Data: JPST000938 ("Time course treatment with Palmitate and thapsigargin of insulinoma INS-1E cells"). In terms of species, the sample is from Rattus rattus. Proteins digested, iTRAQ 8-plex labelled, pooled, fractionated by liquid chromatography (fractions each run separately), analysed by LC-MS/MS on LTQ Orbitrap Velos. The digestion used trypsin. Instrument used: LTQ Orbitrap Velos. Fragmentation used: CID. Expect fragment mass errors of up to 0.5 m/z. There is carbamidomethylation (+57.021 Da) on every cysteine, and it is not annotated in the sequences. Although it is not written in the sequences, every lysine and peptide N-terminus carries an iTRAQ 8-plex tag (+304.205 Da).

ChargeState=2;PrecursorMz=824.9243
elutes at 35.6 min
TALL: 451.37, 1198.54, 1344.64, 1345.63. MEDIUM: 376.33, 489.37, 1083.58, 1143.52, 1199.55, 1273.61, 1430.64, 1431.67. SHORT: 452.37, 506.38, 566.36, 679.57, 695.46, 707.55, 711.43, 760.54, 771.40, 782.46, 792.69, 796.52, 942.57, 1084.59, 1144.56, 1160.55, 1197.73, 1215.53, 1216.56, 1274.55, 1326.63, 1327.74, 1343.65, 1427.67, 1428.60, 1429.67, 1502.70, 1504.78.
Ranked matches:
  ALW[Dioxidation]CSEDK	fairly high, 90%
Formula: C57[13C]14H113N17[15N]2O23S; Theoretical neutral mass: 1647.8388 Da; Precursor mass error: -2.9 ppm; Explained intensity: 52%; Bonds covered: 7 of 7; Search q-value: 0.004; Source protein: Serine-threonine kinase receptor-associated protein (Strap, Q5XIG8)
Ions assigned: 451.37 [y1]; 566.36 [y2]; 695.46 [y3]; 782.46 [y4]; 942.57 [y5]; 1160.55 [y6]; 1273.61 [y7]; 376.33 [b1]; 489.37 [b2]; 707.55 [b3]; 1083.58 [b6]; 1198.54 [b7]; 1143.52 [y6-NH3]; 679.57 [a3]; 452.37 [y1 iso1]; 1084.59 [b6 iso1]; 1144.56 [y6-NH3 iso1]; 1199.55 [b7 iso1]; 1274.55 [y7 iso1]